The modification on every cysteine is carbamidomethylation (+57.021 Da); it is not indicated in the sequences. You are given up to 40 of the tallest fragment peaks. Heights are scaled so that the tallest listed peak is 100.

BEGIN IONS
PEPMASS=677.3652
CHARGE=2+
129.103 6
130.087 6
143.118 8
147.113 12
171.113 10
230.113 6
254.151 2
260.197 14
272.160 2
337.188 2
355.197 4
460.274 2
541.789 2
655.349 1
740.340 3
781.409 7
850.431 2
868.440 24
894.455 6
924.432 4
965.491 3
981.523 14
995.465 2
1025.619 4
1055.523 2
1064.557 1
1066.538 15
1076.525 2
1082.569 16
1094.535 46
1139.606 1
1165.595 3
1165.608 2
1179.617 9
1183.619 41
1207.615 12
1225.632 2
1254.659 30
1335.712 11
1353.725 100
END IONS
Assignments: y1 at 147.113, y2 at 260.197, y4 at 460.274, y7 at 781.409, y8 at 868.440, y9 at 981.523, y10 at 1082.569, y10++ at 541.789, y11 at 1183.619, y12 at 1254.659, b2 at 171.113, b3 at 272.160, b9 at 894.455, b10 at 965.491, b11 at 1094.535, b12 at 1207.615, y1-H2O at 129.103, y1-NH3 at 130.087, y8-H2O at 850.431, y10-H2O at 1064.557, y11-H2O at 1165.608, b3-H2O at 254.151, b4-H2O at 355.197, b11-H2O at 1076.525, a2 at 143.118, a11 at 1066.538, a12 at 1179.617, precursor at 1353.725
Best match: VATTLSGLEAELK, carrying a sodium ion in place of a proton (+21.982 Da) at an undetermined site [90%]
Protein match: arginine kinase (LOC113501645, A0A7E5WD74) | Measured neutral mass: 1352.716 Da

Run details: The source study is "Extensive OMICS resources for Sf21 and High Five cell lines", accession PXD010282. Organisms in this study: Spodoptera frugiperda and Trichoplusia ni. Sample conditions: strain: High Five; material: cells; extract: tryptic peptides, high pH reversed-phase prefractionated; method: MaxQuant Andromeda peak list, HCD FTMS. Digestion of the proteins employed trypsin. Multiply charged fragments may be listed at their singly charged m/z, since the data were charge-deconvoluted.